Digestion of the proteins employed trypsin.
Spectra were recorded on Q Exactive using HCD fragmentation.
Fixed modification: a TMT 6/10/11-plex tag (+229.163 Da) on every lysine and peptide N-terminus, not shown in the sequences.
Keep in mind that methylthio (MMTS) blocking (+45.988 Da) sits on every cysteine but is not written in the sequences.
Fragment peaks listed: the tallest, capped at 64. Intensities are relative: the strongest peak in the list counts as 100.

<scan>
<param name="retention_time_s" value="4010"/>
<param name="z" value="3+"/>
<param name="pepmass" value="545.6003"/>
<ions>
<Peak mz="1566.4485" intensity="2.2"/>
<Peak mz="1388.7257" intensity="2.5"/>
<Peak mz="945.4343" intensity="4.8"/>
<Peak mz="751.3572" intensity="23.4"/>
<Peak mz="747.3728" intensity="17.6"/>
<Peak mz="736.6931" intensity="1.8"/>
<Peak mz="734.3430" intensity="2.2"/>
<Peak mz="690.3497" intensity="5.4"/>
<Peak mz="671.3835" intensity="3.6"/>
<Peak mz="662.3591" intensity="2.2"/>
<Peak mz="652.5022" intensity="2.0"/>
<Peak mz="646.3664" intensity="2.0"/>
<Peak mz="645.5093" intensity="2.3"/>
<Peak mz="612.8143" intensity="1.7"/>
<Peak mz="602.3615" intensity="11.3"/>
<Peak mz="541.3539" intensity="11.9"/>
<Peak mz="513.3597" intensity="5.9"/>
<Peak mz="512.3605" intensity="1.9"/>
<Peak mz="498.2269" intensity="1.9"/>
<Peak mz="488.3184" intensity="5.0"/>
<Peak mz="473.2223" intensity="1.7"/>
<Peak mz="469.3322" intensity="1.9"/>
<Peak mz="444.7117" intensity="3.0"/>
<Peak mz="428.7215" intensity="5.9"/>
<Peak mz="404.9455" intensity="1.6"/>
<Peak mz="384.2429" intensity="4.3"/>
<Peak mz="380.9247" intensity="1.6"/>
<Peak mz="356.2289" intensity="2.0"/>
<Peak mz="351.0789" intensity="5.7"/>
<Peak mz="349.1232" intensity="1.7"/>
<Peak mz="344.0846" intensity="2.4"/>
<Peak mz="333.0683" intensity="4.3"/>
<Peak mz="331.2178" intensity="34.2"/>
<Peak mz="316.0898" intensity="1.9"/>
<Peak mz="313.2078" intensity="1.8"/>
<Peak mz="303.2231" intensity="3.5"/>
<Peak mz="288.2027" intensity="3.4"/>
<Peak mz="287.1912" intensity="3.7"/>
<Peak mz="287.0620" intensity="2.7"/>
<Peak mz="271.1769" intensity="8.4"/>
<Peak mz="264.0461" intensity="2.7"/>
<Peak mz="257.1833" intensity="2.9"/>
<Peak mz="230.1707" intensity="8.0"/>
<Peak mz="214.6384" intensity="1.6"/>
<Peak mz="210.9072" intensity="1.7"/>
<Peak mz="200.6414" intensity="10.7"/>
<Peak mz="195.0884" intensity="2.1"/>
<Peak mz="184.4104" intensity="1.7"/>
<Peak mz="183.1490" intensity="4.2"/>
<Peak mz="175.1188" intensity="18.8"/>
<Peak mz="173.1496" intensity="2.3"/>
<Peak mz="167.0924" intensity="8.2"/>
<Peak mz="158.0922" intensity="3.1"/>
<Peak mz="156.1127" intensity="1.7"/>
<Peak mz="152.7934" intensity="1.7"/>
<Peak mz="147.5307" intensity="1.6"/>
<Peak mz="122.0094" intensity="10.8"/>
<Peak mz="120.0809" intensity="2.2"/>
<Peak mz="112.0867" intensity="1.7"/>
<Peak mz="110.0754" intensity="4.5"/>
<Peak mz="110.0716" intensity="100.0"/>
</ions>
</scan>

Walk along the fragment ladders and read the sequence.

The precursor, m/z 545.6003 with charge state 3+, has neutral mass 1633.779 Da.

From a start of water plus a proton (19.018), the y ions read from the C-terminal end:
y1 175.1188: +156.1010 = R
y2 288.2027: +113.0839 = L/I
y4 488.3184: +200.1157 = a gap consistent with L/I + S, or T + V
y5 602.3615: +114.0431 = N
y6 751.3572: +148.9957 = C(+45.99)
y8 945.4343: +194.0771 = a gap consistent with G + H
MH+ exceeds the last y ion by 689.35, corresponding to an unread stretch

The b-ion series, read from the N-terminus, with a start of 1.007 (one proton):
b1 331.2178: +330.2105 = T with the terminal +229.16
b3 541.3539: +210.1361 = a gap consistent with L/I + P
b4 690.3497: +148.9958 = C(+45.99)
b5 747.3728: +57.0231 = G

Given the precursor mass, the b ion at 747.3728 and the y ion at 751.3572 break bonds that are 137.06 apart: H

From these steps alone: T<gap 210.1361>CGHCN<gap 200.1157>LR. Read L as L or I.

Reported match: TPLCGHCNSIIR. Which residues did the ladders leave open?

The gap of 210.1361 is PL, calculated 210.137.
The gap of 200.1157 is SI, calculated 200.116.
Total: 1633.776 Da calculated, 1633.779 Da from the precursor.

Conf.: 99%
Marked peaks: {"Imm-H": 110.07, "b_1": 331.22, "y_6": 751.36, "y_1": 175.12, "b_5": 747.37, "b_3": 541.35, "y_5": 602.36, "y_2-NH3": 271.18, "GH-CO internal": 167.09, "cleaved tag": 230.17, "a_3": 513.36, "CNS internal": 351.08, "b_4": 690.35, "y_4": 488.32, "y_8": 945.43, "CNS-H2O internal": 333.07, "a_1": 303.22, "y_2": 288.20, "y_1-NH3": 158.09, "y_7²⁺": 444.71, "HC internal": 287.06, "CN internal": 264.05, "CGH internal": 344.08, "a_4": 662.36, "GH internal": 195.09, "Imm-R-NH3": 112.09, "y_8²⁺": 473.22}